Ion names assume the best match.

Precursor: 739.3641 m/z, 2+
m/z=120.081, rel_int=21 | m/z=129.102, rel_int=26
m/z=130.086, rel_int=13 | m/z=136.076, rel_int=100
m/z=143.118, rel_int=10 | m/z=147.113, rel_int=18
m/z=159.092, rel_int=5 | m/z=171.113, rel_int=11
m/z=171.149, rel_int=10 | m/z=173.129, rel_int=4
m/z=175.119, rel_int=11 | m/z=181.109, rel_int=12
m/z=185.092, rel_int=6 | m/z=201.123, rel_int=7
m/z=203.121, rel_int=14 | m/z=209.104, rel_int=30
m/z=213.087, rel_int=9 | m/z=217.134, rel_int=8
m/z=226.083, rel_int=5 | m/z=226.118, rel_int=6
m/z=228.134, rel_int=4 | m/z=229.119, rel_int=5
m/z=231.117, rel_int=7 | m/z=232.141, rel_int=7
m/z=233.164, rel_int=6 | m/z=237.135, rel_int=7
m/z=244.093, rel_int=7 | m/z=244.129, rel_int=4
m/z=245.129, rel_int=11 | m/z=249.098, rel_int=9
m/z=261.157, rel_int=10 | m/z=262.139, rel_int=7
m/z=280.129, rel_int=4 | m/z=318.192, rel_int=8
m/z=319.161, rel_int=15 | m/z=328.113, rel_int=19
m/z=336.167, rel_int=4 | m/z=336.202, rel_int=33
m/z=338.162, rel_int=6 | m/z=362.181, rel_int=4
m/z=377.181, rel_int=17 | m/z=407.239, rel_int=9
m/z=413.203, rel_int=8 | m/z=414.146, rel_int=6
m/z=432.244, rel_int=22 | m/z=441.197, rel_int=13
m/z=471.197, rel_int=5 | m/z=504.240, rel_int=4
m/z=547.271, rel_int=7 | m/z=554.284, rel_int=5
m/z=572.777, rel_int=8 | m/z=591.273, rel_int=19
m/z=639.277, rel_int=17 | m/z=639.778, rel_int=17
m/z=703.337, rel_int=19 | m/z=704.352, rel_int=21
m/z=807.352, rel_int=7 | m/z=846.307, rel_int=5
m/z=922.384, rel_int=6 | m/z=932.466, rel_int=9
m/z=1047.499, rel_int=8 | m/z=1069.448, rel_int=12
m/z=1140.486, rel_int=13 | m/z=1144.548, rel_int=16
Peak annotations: 136.076 Y immonium | 129.102 y1-H2O | 704.352 y6 | 591.273 y5 | 328.113 PDD internal | 147.113 y1 | 1144.548 y10 | 130.086 y1-NH3 | 441.197 PDDI internal | 171.113 b2 | 261.157 y2 | 143.118 a2 | 932.466 y8 | 1047.499 y9 | 572.777 y10^2 | 554.284 PDDII internal | 504.240 y4 | 244.129 y2-NH3
Best hit: IGYPDDIISNENK (0.99)
Mods: none | Precursor mass error: +2.7 ppm | Intensity explained: 40% | Bonds covered: 9 of 12 | Protein: Neprilysin (Mme, Q61391) | Position in protein: 480-492 | Precursor neutral mass: 1476.714 Da | Residues whose order the peaks leave open: I1-G2, D6-I7, N10-E11
Probable second peptide in the scan: VVHAFDMEDLGDK (2+, m/z 738.34): 262.139 y2 | 319.161 y3 | 336.202 b3 | 407.239 b4 | 432.244 y4 | 547.271 y5 | 807.352 y7 | 922.384 y8 | 1069.448 y9 | 1140.486 y10

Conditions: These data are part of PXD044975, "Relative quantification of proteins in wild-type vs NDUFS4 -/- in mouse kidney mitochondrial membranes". Species of origin: Mus musculus. The sample: material: kidney mitochondrial membranes; genotype: Ndufs4 knockout (-/-); health: Leigh syndrome model; time: age 4-5 weeks. The sample was digested using trypsin. Instrument used: Q Exactive HF. Fragmentation used: HCD.